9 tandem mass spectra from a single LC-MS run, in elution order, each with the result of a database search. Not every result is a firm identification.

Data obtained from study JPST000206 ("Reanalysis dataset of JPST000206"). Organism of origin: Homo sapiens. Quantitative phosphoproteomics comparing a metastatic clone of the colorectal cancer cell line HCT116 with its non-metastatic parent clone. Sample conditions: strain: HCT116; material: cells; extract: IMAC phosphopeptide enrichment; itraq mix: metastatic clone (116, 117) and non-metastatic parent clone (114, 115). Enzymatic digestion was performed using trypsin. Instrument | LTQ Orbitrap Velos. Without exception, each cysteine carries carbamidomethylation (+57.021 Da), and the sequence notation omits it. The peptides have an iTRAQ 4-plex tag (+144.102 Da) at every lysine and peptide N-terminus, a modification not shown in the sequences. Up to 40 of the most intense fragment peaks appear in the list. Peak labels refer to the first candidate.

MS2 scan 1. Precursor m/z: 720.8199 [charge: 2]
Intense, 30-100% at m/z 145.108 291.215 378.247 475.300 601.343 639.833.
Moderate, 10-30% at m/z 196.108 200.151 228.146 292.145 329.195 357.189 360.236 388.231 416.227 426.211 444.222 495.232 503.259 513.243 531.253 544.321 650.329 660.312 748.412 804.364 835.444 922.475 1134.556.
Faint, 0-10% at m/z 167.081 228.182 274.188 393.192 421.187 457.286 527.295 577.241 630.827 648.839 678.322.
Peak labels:
y1	291.215
y2	378.247
y3	475.300
b1	292.145
b2	421.187
y1-NH3	274.188
y2-H2O	360.236
y3-H2O	457.286
y4-H3PO4	544.321
y5-H3PO4	601.343
y6-H3PO4	748.412
y7-H3PO4	835.444
y8-H3PO4	922.475
b2-CH4SO	357.189
b3-CH4SO	444.222
b4-CH4SO	531.253
b4-H2O	577.241
b5-CH4SO	678.322
a2	393.192
tag ion	145.108
Top candidate: M[Oxidation]ESSFGS[Phospho]PSK
Confidence: very high
Modified residues: oxidation on M1 and phosphorylation on S7
From protein: Activating transcription factor 7-interacting protein 1 (ATF7IP, Q6VMQ6)
Location: 471-480
Order not shown by the fragments: S3-S7

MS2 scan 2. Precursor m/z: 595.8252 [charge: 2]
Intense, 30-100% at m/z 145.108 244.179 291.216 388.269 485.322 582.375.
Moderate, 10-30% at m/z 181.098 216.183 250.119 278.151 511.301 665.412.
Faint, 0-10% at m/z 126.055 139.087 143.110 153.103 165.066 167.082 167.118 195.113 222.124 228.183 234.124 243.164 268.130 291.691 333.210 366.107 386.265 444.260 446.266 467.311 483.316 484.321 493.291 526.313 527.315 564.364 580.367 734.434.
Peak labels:
y1	291.216
y2	388.269
y3	485.322
y4	582.375
y4^2	291.691
b1	244.179
y3-H2O	467.311
y4-H2O	564.364
y5-H3PO4	665.412
y5-H3PO4^2	333.210
b4-H3PO4	511.301
a1	216.183
int(PP-CO)	167.118
int(PP)	195.113
int(PST[Phospho])	366.107
tag ion	145.108
Top candidate: VPST[Phospho]PPPK
Confidence: very high
Modified residues: phosphorylation on T4
From protein: Splicing factor, arginine/serine-rich 19 (SCAF1, Q9H7N4)
Location: 973-980
Order not shown by the fragments: P2-T4

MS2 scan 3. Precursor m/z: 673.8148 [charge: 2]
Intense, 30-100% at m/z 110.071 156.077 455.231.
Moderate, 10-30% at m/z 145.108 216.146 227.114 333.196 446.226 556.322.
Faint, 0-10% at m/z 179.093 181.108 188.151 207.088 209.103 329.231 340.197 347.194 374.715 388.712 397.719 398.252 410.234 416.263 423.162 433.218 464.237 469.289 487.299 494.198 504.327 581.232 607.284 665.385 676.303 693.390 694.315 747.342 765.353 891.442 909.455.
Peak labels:
y1	156.077
y2	227.114
y3	340.197
b1	216.146
b2	329.231
b3	416.263
b4	487.299
y2-H2O	209.103
b3-H2O	398.252
b4-H2O	469.289
b5-H3PO4	556.322
b6-H3PO4^2	347.194
b7-H3PO4^2	397.719
b8-H3PO4	909.455
a1	188.151
imm. H	110.071
tag ion	145.108
Top candidate: ALSAS[Phospho]HTDLAH
Confidence: high
Other candidates: ALSASHT[Phospho]DLAH (very low); ALS[Phospho]ASHTDLAH (very low)
Modified residues: phosphorylation on S5
Order not shown by the fragments: S5-D8

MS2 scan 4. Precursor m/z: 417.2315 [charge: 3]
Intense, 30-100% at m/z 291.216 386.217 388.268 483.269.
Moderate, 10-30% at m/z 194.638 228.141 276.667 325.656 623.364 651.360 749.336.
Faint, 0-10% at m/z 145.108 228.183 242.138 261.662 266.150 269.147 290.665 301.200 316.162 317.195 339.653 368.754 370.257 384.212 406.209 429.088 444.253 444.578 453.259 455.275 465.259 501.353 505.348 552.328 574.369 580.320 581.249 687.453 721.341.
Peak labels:
y1	291.216
y2	388.268
y2^2	194.638
y3	501.353
b2	317.195
b4	581.249
b6	749.336
y2-H2O	370.257
b3-H3PO4	386.217
b4-H3PO4	483.269
b5-H3PO4	580.320
b6-H3PO4	651.360
a6	721.341
int(PPA)	266.150
tag ion	145.108
Top candidate: TAS[Phospho]PPALPK
Confidence: very high
Modified residues: phosphorylation on S3
From protein: PR domain zinc finger protein 2 (PRDM2, Q13029)
Location: 641-649
Order not shown by the fragments: T1-A2, S3-P4, P5-A6

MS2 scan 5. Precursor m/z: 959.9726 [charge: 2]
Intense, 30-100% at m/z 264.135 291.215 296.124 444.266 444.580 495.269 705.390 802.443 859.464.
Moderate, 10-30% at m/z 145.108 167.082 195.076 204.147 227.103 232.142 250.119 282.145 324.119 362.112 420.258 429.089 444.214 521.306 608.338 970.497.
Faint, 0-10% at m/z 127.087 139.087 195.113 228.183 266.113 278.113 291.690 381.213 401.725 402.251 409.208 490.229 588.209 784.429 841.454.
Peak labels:
y1	291.215
y2	420.258
y3	521.306
y4	608.338
y5	705.390
y6	802.443
y7	859.464
b1	232.142
y2-H2O	402.251
y6-H2O	784.429
y7-H2O	841.454
y8-NH3	970.497
b4-H3PO4	495.269
a1	204.147
int(PP)	195.113
int(PE)	227.103
int(PPS-H2O)	264.135
int(PPS)	282.145
int(PPS[Phospho])	362.112
int(PPS[Phospho]PE)	588.209
tag ion	145.108
Top candidate: SPPS[Phospho]PELQGPPSTEK
Confidence: very high
Modified residues: phosphorylation on S4
From protein: Bcl-2-like protein 12 (BCL2L12, Q9HB09)
Location: 108-122
Order not shown by the fragments: P2-Q8

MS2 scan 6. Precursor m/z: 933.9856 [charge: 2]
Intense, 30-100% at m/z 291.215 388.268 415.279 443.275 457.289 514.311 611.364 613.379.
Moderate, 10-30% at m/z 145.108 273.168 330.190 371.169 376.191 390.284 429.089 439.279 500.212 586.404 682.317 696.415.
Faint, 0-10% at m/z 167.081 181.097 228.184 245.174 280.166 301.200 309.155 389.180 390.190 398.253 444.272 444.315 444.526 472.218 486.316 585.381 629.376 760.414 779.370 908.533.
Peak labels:
y1	291.215
y2	388.268
b1	273.168
b2	330.190
b3	443.275
b4	514.311
b5	613.379
b6	760.414
y3-H3PO4	457.289
y5-H3PO4	611.364
y8-H3PO4	908.533
b6-CH4SO	696.415
a1	245.174
a3	415.279
a4	486.316
a5	585.381
tag ion	145.108
b3 M+1	444.272
Top candidate: QGIAVM[Oxidation]TPTVPGS[Phospho]PK
Confidence: moderate
Other candidates: QGIAVM[Oxidation]T[Phospho]PTVPGSPK (very low)
From protein: SH3 and multiple ankyrin repeat domains protein 2 (SHANK2, Q9UPX8)
Location: 819-833

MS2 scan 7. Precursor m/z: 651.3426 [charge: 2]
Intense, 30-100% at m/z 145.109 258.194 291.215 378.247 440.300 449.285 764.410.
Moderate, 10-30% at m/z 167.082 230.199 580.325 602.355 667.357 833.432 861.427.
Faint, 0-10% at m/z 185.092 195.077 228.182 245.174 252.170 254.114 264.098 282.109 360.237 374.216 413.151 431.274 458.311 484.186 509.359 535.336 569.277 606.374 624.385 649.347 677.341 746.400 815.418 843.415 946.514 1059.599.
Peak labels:
y1	291.215
y2	378.247
y3	449.285
y4	580.325
y5	667.357
y6	764.410
b1	258.194
y2-H2O	360.237
y3-H2O	431.274
y5-H2O	649.347
y6-H2O	746.400
y7-H3PO4	833.432
y8-H3PO4	946.514
b3-H3PO4	440.300
b5-H3PO4	624.385
a1	230.199
p-H3PO4^2	602.355
int(PS-H2O)	167.082
int(PS)	185.092
tag ion	145.109
Top candidate: ILS[Phospho]PSMASK
Confidence: very high
Modified residues: phosphorylation on S3
From protein: Transforming acidic coiled-coil-containing protein 3 (TACC3, Q9Y6A5)
Location: 69-77
Order not shown by the fragments: L2-S3

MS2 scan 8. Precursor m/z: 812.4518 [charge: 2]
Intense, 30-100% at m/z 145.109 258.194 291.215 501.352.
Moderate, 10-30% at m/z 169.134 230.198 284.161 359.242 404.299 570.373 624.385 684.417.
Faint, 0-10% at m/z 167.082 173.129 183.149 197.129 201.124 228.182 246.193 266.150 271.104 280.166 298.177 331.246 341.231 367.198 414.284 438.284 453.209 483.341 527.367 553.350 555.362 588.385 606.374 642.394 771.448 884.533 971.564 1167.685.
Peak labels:
y1	291.215
y2	404.299
y3	501.352
b1	258.194
b2	359.242
b4	555.362
b5	642.394
y3-H2O	483.341
y4-H3PO4	570.373
y5-H3PO4	684.417
y6-H3PO4	771.448
y7-H3PO4	884.533
y8-H3PO4	971.564
y10-H3PO4	1167.685
b2-H2O	341.231
b3-H2O	438.284
b5-H2O	624.385
a1	230.198
a2	331.246
a4	527.367
int(PV-CO)	169.134
int(SL-CO)	173.129
int(PV)	197.129
int(SL)	201.124
int(PVS-H2O)	266.150
int(TPV-H2O)	280.166
int(PVS)	284.161
int(TPV)	298.177
tag ion	145.109
Top candidate: LTPVSLSNS[Phospho]PIK
Confidence: high
Other candidates: LTPVSLS[Phospho]NSPIK (very low)
Modified residues: phosphorylation on S9
From protein: Transcriptional regulator ATRX (ATRX, P46100)
Location: 590-601
Order not shown by the fragments: P3-V4, L6-S9

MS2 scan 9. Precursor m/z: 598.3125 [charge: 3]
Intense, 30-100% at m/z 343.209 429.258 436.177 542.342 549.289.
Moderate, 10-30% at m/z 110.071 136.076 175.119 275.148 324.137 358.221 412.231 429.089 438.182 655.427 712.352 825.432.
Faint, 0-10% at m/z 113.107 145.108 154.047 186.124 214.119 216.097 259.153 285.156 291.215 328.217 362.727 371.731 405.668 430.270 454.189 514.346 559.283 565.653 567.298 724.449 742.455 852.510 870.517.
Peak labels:
y1	175.119
y3	343.209
y5^2	324.137
y6^2	405.668
b1	259.153
b2	358.221
b3	429.258
b4	542.342
b5	655.427
b6	742.455
b7	870.517
y5-H3PO4	549.289
y5-H3PO4^2	275.148
y6-H3PO4	712.352
y7-H3PO4	825.432
b3-NH3	412.231
b6-H2O	724.449
b7-H2O	852.510
a4	514.346
p-H3PO4^3	565.653
int(SQ)	216.097
imm. H	110.071
imm. Y	136.076
tag ion	145.108
Top candidate: NVALLSQLYHS[Phospho]PAR
Confidence: very high
Modified residues: phosphorylation on S11
From protein: ELAV-like protein 1 (ELAVL1, Q15717)
Location: 192-205
Order not shown by the fragments: H10-S11, P12-A13